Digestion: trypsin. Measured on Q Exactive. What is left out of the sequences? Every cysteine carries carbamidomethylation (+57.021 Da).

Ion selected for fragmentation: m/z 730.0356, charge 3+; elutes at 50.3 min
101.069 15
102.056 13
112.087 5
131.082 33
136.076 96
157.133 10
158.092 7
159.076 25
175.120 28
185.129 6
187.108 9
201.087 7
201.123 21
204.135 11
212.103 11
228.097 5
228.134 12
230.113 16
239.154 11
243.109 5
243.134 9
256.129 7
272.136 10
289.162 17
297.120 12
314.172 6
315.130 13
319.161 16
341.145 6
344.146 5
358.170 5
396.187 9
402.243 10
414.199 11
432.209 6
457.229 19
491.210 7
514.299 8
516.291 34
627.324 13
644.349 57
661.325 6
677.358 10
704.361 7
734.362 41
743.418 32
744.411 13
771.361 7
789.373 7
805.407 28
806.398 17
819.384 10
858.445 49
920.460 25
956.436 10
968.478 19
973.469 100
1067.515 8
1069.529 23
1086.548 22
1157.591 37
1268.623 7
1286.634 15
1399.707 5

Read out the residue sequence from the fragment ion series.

A neutral mass of 2187.085 Da follows from the precursor at m/z 730.0356 with charge 3+.

y ions: C-terminus first, starting mass water plus a proton (19.018):
y1 175.120: +156.102 = R
y2 289.162: +114.042 = N
y3 402.243: +113.081 = L/I
y4 516.291: +114.048 = N
y5 644.349: +128.058 = Q
y6 743.418: +99.069 = V
y7 858.445: +115.027 = D
y8 973.469: +115.024 = D
y9 1086.548: +113.079 = L/I
y10 1157.591: +71.043 = A
y11 1286.634: +129.043 = E
y12 1399.707: +113.073 = L/I
From the final y ion to the full peptide (MH+): 788.39 = a gap, left open

b ladder from the N-terminus, baseline proton = 1.007:
b2 159.076: +158.069 = a gap that may be A + S, or G + T (this step gives no order)
b? 432.209: +273.133 = a gap that may be C(+57.02) + L/I (this step gives no order)
b? 661.325: +229.116 = a gap that may be Q + T (this step gives no order)
b? 789.373: +128.048 = Q

Putting the steps together: [158.069][273.133][229.116]QLEALDDVQNLNR. This is not a full sequence. Any L could be I.

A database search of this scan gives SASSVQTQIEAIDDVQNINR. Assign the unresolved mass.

Gap 158.069 -> SA (158.069)
Gap 273.133 -> SSV (273.132)
Gap 229.116 -> QT (229.106)
Whole peptide: calculated 2187.077 Da, measured 2187.085.

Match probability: 0.99
Explained peaks: 973.47 y8, 644.35 y5, 858.45 y7, 1157.59 y10, 516.29 y4, 131.08 a2, 743.42 y6, 175.12 y1, 159.08 b2, 1069.53 y9-NH3, 1086.55 y9, 806.40 y14-NH3²⁺, 289.16 y2, 230.11 internal QT, 1286.63 y11, 102.06 imm E, 627.32 y5-NH3, 315.13 b4-H2O, 228.13 internal VQ, 212.10 internal QT-H2O, 414.20 b5-H2O, 956.44 y8-NH3, 157.13 internal AI-CO, 402.24 y3, 272.14 y2-NH3, 243.13 internal IE, 187.11 internal SV, 789.37 b8, 1268.62 y11-H2O, 771.36 b8-H2O, 201.09 internal EA, 158.09 y1-NH3, 185.13 internal AI, 432.21 b5, 661.33 b7, 314.17 internal IEA, 228.10 b3-H2O, 243.11 internal QN, 112.09 imm R-NH3, 1399.71 y12, 344.15 internal IDD, 358.17 internal QTQ
Looks chimeric with: RPAFFDAYGDNLDTNAVDGK, 3+, precursor 729.34. Ions: 204.14 y2, 319.16 y3, 704.36 y7, 734.36 b6, 819.38 y8